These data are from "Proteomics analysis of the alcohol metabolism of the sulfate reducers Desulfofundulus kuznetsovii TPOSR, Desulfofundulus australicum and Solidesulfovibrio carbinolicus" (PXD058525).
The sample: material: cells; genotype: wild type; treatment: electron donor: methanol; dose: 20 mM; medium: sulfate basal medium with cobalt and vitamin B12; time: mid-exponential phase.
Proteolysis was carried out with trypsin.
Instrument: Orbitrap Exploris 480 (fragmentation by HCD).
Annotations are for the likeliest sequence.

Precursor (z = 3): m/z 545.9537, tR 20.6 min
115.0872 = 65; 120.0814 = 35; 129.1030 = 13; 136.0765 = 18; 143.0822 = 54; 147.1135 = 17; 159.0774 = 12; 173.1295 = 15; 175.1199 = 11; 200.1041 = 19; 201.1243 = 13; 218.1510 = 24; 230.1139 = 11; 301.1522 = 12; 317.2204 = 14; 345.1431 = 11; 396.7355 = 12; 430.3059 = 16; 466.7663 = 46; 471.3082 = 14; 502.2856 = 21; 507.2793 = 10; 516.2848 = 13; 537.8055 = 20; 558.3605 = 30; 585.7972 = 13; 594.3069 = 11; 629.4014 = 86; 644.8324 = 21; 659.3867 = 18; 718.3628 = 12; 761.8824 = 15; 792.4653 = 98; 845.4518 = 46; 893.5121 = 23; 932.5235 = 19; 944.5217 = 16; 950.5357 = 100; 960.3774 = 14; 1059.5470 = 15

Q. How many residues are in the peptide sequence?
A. 15 residues.

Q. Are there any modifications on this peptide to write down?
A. No reportable modification.

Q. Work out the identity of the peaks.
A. y1 +R 175.1199, y4 +PAK 471.3082, y6 +TS 659.3867, y8 +GE 845.4518, y9 +V 944.5217, y10 +D 1059.5470, y11^2+ +Q 594.3069, y12^2+ +T 644.8324, y13^2+ +F 718.3628, y14^2+ +S 761.8824, b2 +LS 201.1243, y11-17^2+ 585.7972, a2 173.1295, int TQD 345.1431, imm. F 120.0814

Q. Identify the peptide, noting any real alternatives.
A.
1) LSFTQDVGETSPAKR [confident]
Another precursor seems to contribute: AAGTYAQLVAK [z=2] - b2 143.0822, y1 147.1135, b3 200.1041, y2 218.1510, b4 301.1522, y3 317.2204, y4 430.3059, y5 558.3605, y6 629.4014, y7 792.4653, y8 893.5121, y9 950.5357